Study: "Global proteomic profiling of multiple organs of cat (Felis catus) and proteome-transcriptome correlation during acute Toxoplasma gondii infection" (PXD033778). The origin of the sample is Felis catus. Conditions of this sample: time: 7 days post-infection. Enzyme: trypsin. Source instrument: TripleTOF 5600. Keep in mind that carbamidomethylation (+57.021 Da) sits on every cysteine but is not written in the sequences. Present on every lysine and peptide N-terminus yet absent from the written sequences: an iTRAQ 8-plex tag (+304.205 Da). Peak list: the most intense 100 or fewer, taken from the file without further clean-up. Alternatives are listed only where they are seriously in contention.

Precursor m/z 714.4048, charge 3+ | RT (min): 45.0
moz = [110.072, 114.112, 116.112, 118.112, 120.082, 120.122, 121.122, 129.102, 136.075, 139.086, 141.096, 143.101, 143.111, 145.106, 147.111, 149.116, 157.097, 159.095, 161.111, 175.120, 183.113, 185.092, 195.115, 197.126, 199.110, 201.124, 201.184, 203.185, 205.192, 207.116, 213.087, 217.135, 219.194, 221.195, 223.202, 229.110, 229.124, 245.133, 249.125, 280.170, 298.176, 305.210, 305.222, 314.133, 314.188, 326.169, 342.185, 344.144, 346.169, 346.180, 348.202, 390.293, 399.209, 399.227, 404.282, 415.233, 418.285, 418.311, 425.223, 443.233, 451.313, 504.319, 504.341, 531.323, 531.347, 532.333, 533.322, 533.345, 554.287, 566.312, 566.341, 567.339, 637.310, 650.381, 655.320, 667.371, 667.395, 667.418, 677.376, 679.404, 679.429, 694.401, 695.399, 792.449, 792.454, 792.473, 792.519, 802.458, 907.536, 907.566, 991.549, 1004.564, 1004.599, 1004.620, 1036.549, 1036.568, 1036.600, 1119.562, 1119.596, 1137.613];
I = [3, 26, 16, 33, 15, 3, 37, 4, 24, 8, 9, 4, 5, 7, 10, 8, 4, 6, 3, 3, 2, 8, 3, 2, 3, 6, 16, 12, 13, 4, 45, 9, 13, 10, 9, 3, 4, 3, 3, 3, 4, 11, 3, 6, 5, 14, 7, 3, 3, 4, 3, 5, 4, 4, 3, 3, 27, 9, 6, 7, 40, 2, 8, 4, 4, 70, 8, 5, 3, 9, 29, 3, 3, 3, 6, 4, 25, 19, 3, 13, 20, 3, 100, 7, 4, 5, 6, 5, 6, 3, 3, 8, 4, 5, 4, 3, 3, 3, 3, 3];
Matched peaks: {"451.313": "y1 +K", "566.341": "y2 +D", "679.429": "y3 +L", "792.519": "y4 +I", "907.536": "y5 +D", "1004.599": "y6 +P", "532.333": "b2 +LN", "695.399": "b3 +Y", "792.454": "b4 +P", "1036.568": "b6 +PF", "1137.613": "b7 +T", "677.376": "b3-H2O", "1119.596": "b7-H2O", "390.293": "a1", "504.341": "a2", "667.418": "a3", "314.133": "internal-TPD", "326.169": "internal-PDI", "136.075": "Y immonium", "305.210": "intact tag", "114.112": "tag reporter", "116.112": "tag reporter", "118.112": "tag reporter", "120.122": "tag reporter", "121.122": "tag reporter"}
Best hit: LNYPPFTPDILDK
Confidence: near certain, 99%
Modified residues: only the fixed ones
Calculated mass: 2140.2030 Da
Mass error: -4.9 ppm
Bond coverage: 10 of 12
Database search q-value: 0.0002
Protein: P-type domain-containing protein (SI, A0ABI7WVT0)
Order not shown by the fragments: L1-N2, P5-F6